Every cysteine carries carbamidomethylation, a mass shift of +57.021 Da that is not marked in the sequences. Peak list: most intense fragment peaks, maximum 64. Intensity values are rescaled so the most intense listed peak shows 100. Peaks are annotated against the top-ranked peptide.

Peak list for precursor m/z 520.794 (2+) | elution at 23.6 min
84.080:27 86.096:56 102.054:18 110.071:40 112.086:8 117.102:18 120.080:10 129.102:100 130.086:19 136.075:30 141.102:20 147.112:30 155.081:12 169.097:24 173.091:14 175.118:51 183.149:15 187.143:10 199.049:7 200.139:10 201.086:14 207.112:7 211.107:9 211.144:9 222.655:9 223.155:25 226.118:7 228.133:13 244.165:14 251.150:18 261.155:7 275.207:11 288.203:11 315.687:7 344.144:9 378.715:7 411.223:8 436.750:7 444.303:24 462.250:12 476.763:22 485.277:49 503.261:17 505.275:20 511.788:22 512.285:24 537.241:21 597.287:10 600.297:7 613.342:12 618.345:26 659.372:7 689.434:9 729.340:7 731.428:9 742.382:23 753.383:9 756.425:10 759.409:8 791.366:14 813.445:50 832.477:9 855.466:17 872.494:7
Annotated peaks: immonium L/I = 86.096; immonium E = 102.054; immonium R-NH3 = 112.086; a(2) = 141.102; b(2) = 169.097; y(1) = 175.118; y(2) = 288.203; y(5)++ = 315.687; b(4) = 411.223; y(7)++ = 436.750; y(3) = 444.303; y(8)-NH3++ = 476.763; y(8)++ = 485.277; precursor-H2O++ = 511.788; precursor-NH3++ = 512.285; b(6) = 597.287; y(5)-NH3 = 613.342; y(6)-NH3 = 742.382; b(7) = 753.383; y(6) = 759.409; y(7)-NH3 = 855.466; y(7) = 872.494
ID: APIEADRLR (confidence 99%)
Mods: none
Calculated mass: 1039.5774 Da
Intensity explained: 38%
Bond coverage: 7 of 8
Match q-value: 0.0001
Stretches of unproven order: A5-D6
Likely also present: AKEAAEETIDDIKK, 3+, precursor 520.94. Ions: y(1) = 147.112; b(2) = 200.139; y(2) = 275.207; b(6) = 600.297; y(5) = 618.345; b(7) = 729.340; y(6) = 731.428; y(7) = 832.477

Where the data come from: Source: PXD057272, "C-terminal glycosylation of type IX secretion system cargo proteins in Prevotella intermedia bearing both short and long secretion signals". The biological material was derived from Prevotella intermedia ATCC 25611 = DSM 20706. The sample: strain: ATCC 25611; medium: brain-heart infusion and tryptic soy broth with hemin, vitamin K and cysteine; time: 24 h growth. Digestion enzyme: trypsin. Measured on Orbitrap Fusion Lumos.